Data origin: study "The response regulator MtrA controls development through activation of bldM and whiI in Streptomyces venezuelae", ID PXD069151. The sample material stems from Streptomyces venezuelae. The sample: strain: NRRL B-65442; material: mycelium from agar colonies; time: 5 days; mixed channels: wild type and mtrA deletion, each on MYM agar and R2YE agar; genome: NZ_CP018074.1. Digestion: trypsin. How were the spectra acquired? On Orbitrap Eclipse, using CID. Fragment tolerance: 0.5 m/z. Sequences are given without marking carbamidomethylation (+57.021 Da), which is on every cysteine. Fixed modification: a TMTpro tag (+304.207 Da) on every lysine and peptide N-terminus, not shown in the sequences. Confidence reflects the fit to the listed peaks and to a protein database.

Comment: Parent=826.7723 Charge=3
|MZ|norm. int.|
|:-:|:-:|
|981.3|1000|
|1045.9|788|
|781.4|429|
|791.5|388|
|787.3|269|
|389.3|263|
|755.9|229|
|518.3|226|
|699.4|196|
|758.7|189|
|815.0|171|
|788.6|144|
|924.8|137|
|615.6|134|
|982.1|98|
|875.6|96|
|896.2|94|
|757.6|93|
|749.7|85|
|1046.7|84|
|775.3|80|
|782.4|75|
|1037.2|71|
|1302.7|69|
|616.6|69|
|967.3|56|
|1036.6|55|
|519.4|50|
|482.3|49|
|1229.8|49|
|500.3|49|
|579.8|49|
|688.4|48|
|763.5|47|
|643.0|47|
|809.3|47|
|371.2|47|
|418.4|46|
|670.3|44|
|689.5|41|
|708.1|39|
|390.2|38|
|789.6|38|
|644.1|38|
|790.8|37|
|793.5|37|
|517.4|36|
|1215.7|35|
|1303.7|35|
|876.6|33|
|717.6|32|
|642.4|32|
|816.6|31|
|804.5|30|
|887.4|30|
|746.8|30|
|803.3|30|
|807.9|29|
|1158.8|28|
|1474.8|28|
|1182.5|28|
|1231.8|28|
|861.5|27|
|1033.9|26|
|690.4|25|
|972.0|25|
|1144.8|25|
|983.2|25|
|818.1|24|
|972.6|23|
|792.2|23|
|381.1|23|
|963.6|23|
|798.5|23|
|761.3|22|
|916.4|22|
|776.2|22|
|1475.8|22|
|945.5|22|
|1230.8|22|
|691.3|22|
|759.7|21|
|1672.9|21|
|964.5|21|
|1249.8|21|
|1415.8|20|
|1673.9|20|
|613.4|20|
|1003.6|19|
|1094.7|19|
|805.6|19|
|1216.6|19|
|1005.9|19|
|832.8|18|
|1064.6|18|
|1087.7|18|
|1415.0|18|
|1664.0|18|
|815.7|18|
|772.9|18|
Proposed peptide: IVVTASPDAAGQTFQGIEPTAT, probability 99%
Chemical formula: C103[13C]7H177N25[15N]2O37
Calculated mass: 2477.2974 Da
Intensity explained: 49%
Bonds covered: 15 of 21
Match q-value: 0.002
Neutral mass: 2477.295 Da
Termini: one end was not made by the enzyme
Stretches of unproven order: V3-T4, A5-S6, G11-Q12, F14-Q15, P19-T20, A21-T22
Fragment ions:
- y(4)-H2O, 371.2
- y(4), 389.3
- y(4) 13C, 390.2
- b(1), 418.4
- y(5)-H2O, 500.3
- b(2), 517.4
- y(5), 518.3
- y(5) 13C, 519.4
- y(6)-H2O, 613.4
- b(10)++, 615.6
- y(7)-H2O, 670.3
- y(7), 688.4
- b(12)++, 708.1
- b(4), 717.6
- b(13)-H2O++, 749.7
- b(13)++, 758.7
- y(8)-H2O, 798.5
- b(6), 875.6
- b(6) 13C, 876.6
- b(15)++, 896.2
- b(16)++, 924.8
- y(9)-H2O, 945.5
- y(9), 963.6
- b(7), 972.6
- b(17)++, 981.3
- b(18)++, 1045.9
- y(10), 1064.6
- b(8), 1087.7
- b(20)++, 1144.8
- b(9), 1158.8
- b(10), 1229.8
- b(10) 13C, 1230.8
- y(12), 1249.8
- y(17)-H2O, 1672.9
- y(17)-H2O 13C, 1673.9